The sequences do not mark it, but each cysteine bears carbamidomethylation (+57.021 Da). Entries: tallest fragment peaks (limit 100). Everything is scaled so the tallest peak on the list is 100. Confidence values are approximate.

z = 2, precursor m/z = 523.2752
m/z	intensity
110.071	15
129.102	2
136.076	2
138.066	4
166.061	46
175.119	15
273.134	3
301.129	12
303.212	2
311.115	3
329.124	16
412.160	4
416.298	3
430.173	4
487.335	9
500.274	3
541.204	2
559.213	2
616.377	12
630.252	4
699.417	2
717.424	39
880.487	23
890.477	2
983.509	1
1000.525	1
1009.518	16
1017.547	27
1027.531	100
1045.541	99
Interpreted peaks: y1 (175.119), y2 (303.212), y3 (416.298), y4 (487.335), y5 (616.377), y6 (717.424), y7 (880.487), b1 (166.061), b2 (329.124), b3 (430.173), b4 (559.213), b5 (630.252), y6-H2O (699.417), b2-H2O (311.115), b3-H2O (412.160), b4-H2O (541.204), a1 (138.066), a2 (301.129), prec (1045.541), imm H (110.071), imm Y (136.076)
Sequences that fit:
1) [+27.9949]-HYTEAIKR | fairly confident, 90%
Modified residues: formylation on the N-terminus
Chemical formula: C46H72N14O14
Calculated mass: 1044.5352 Da
Mass error: +0.6 ppm
Bond coverage: 7 of 7

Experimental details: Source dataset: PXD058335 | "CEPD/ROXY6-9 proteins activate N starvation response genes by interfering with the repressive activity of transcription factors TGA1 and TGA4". In terms of species, the sample is from Arabidopsis thaliana. Conditions of this sample: strain: Col-0; material: root; treatment: biotin 150 µM, 1 h; extract: streptavidin pull-down of biotinylated proteins. Digestion was done with trypsin. The mass spectrometer used for acquisition was Q Exactive HF. Peaks come from MaxQuant's processed lists, in which most multiply charged fragments are given as 1+.